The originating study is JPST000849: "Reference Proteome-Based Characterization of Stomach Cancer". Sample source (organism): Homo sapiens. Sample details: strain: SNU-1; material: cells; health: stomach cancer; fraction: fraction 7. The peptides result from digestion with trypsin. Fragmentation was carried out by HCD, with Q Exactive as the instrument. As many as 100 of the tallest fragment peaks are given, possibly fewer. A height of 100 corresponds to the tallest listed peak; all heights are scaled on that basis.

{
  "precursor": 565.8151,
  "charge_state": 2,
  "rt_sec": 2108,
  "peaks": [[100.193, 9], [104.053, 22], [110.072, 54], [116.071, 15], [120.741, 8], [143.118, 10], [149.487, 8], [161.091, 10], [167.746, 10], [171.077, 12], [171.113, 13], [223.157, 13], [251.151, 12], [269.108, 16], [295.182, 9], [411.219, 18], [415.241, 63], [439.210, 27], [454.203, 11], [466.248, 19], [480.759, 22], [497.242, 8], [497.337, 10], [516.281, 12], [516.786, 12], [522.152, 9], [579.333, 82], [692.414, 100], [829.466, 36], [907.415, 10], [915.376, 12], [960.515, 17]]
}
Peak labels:
y(4): 466.248
y(5): 579.333
y(6): 692.414
y(7): 829.466
y(7)(2+): 415.241
y(8): 960.515
y(8)(2+): 480.759
y(9)(2+): 516.281
b(2): 171.113
b(4): 439.210
a(2): 143.118
a(4): 411.219
int. HI-CO: 223.157
int. HI: 251.151
int. MH: 269.108
imm. M: 104.053
imm. H: 110.072
y(9)(2+) 13C: 516.786
Matches:
1. VAMHILNNGR(+6) 99%
Formula: C41[13C]6H81N17O13S
Theoretical neutral mass: 1129.6122 Da
Matched intensity: 79%
Cleavages seen: 6 of 9
Species: Homo sapiens
Stretches of unproven order: N7-R10